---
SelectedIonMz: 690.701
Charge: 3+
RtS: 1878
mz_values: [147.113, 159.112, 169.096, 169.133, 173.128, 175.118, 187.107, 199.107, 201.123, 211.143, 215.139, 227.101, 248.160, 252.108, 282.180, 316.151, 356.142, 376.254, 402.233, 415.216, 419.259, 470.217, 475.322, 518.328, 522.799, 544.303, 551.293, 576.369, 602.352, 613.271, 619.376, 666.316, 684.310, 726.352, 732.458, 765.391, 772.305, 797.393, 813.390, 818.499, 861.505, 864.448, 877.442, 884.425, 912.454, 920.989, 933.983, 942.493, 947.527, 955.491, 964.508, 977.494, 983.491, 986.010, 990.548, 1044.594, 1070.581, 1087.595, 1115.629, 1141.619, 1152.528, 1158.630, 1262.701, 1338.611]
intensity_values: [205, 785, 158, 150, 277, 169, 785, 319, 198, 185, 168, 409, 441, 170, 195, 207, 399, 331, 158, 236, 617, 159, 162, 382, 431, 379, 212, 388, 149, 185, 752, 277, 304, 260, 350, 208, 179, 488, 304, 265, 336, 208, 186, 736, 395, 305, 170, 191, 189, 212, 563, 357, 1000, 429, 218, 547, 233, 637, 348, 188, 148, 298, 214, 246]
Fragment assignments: 983.491: b9 | 187.107: b2 | 159.112: a2 | 619.376: y5 | 1087.595: y9 | 419.259: y3 | 248.160: y2 | 986.010: y17++ | 227.101: PE internal | 356.142: PEE internal | 912.454: b8 | 518.328: y4 | 544.303: y9++ | 977.494: y17-NH3++ | 732.458: y6 | 861.505: y7 | 199.107: PE-CO internal | 1158.630: y10 | 173.128: SL-CO internal | 726.352: b13++ | 415.216: b4 | 990.548: y8 | 955.491: a9 | 765.391: b7 | 316.151: SLD internal | 147.113: y1 | 201.123: SL internal | 282.180: b3-H2O | 942.493: y16++ | 877.442: y15-NH3++ | 933.983: y16-NH3++ | 252.108: NH internal | 215.139: LT internal | 169.096: b2-H2O | 402.233: y3-NH3 | 602.352: y5-NH3
Sequence: VSLDVNHFAPEELTVK(carb)TK (confidence 0.90)
Chemical formula: C92H148N24O30; Theoretical neutral mass: 2069.0793 Da; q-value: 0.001; From protein: Heat shock protein beta-1 (HSPB1, P42929); Residues: 101-118; Species: Canis lupus; Neutral mass: 2069.081 Da; Order taken from the database: L3-D4, V5-H7

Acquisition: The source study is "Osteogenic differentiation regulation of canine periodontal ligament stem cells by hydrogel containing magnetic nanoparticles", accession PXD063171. Organism: Canis lupus lupus. Sample conditions: material: periodontal ligament stem cells. Enzymatic digestion was performed using trypsin. The mass spectrometer used for acquisition was Q Exactive.